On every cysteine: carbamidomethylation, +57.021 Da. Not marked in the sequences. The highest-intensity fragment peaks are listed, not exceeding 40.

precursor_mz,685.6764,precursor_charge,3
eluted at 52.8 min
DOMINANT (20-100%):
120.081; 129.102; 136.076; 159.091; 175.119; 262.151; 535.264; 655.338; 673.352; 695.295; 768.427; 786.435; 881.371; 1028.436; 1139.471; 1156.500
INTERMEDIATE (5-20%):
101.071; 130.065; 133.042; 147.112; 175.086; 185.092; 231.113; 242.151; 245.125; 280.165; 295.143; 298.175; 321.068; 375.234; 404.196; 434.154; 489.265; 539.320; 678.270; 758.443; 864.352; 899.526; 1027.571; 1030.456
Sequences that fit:
  KSVSSPSLLQFWCCLSR, probability 99%
Mods: only the fixed ones
Theoretical neutral mass: 2054.0078 Da
Explained intensity: 86%
Cleavages seen: 11 of 16
Labelled peaks: 101.07 immonium Q | 120.08 immonium F | 133.04 immonium C(cam) | 159.09 immonium W | 175.12 y1 | 185.09 internal SP | 242.15 internal LQ | 245.13 y2-NH3 | 262.15 y2 | 298.18 b3-NH3 | 321.07 internal CC | 375.23 y3 | 434.15 internal CCL | 489.27 b5 | 535.26 y4 | 539.32 internal PSLLQ | 655.34 b7-H2O | 673.35 b7 | 678.27 y5-NH3 | 695.30 y5 | 758.44 a8 | 768.43 b8-H2O | 786.44 b8 | 864.35 y6-NH3 | 881.37 y6 | 899.53 b9 | 1027.57 b10 | 1028.44 y7 | 1139.47 y8-NH3 | 1156.50 y8

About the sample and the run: Sample conditions: run type: standard. Ions fragmented via HCD. The peptides are synthetic standards.